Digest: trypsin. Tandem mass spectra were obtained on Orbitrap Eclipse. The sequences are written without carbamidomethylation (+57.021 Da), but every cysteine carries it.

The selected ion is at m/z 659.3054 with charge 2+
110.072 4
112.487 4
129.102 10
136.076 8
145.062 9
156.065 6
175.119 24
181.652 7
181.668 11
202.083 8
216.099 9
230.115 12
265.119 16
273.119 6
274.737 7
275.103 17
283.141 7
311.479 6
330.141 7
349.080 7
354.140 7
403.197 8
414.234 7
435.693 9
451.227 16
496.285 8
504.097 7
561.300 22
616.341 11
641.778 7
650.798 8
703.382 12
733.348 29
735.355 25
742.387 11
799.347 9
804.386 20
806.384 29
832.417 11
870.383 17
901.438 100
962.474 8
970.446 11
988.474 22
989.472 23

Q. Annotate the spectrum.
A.
* 901.44 = y(9)
* 733.35 = y(7)
* 175.12 = y(1)
* 989.47 = y(10) M+1
* 988.47 = y(10)
* 561.30 = y(5)
* 804.39 = y(8)
* 451.23 = y(9)++
* 216.10 = b(3)
* 145.06 = b(2)
* 650.80 = precursor-NH3++
* 202.08 = int(NS)
* 330.14 = b(4)
* 273.12 = y(2)-NH3

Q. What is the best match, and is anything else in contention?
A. SGANSPAGDSLADR (prob. 0.99)

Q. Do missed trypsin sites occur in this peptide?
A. No, none.

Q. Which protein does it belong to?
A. Probable hercynylcysteine sulfoxide lyase (egtE, O69668), residues 4 to 17.